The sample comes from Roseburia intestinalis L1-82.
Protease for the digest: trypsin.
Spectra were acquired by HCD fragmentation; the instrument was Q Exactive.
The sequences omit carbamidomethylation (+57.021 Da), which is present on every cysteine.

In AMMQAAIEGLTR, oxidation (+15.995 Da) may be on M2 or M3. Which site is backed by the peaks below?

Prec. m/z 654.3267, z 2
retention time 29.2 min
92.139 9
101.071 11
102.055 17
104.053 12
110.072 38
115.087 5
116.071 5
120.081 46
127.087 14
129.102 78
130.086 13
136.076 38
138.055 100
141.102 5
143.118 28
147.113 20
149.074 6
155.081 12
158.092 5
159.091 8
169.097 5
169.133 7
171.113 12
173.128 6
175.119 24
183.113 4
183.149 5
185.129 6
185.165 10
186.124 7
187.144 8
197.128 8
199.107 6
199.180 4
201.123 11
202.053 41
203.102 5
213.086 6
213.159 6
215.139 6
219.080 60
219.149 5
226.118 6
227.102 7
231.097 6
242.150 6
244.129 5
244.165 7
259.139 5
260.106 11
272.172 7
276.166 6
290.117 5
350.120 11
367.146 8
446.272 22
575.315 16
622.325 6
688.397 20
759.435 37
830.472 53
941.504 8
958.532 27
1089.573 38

Ion evidence (b2 at 219.080 and y10 at 1089.573) fits M2, not M3. The position is M2, as in AM[+15.9949]MQAAIEGLTR.

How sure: almost certain
Fragment matches: 219.080 (b2), 830.472 (y8), 1089.573 (y10), 759.435 (y7), 958.532 (y9), 175.119 (y1), 446.272 (y4), 688.397 (y6), 102.055 (imm(E)), 575.315 (y5), 155.081 (b2-CH4SO), 104.053 (imm(M)), 101.071 (imm(Q)), 350.120 (b3), 941.504 (y9-NH3), 276.166 (y2), 622.325 (precursor-CH4SO 2+), 259.139 (y2-NH3), 158.092 (y1-NH3)